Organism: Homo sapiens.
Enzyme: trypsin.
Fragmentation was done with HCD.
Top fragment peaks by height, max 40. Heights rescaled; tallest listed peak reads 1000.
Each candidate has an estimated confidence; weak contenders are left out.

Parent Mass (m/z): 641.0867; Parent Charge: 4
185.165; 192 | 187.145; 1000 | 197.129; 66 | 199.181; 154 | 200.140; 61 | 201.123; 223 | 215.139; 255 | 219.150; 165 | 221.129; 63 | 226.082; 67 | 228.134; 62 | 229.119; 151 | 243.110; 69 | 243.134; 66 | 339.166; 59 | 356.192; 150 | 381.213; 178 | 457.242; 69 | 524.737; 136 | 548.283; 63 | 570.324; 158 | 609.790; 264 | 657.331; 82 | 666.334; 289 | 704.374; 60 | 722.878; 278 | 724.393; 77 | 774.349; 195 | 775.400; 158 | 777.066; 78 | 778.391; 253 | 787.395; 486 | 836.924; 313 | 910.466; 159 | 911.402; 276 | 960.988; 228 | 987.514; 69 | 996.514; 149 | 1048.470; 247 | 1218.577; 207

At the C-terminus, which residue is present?
It is lysine (K).

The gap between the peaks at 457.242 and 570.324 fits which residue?
The gap amounts to 113.082; the matching residue is leucine or isoleucine (L/I) at residue mass 113.084.

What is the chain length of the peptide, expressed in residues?
It contains 22 residues.

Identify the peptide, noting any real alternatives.
TIQNLATFVELLGLHHFMDSFK
Assignment confidence: 0.99
Other contenders: none

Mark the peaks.
187.145 a_2 | 197.129 b_2-H2O | 200.140 int NL-CO | 201.123 int VE-CO | 215.139 b_2 | 228.134 int NL | 229.119 int VE | 243.110 int QN | 243.134 int EL | 356.192 int IQN | 381.213 y_3 | 457.242 b_4 | 524.737 y_8^2 | 570.324 b_5 | 609.790 y_10^2 | 657.331 y_11-H2O^2 | 666.334 y_11^2 | 722.878 y_12^2 | 724.393 b_7-H2O | 774.349 y_6 | 778.391 y_13-H2O^2 | 787.395 y_13^2 | 836.924 y_14^2 | 910.466 y_15^2 | 911.402 y_7 | 960.988 y_16^2 | 996.514 y_17^2 | 1048.470 y_8 | 1218.577 y_10

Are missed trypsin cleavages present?
None present.

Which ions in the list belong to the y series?
y3, y6, y7, y8, y10, y11, y12, y13, y14, y15, y16 and y17.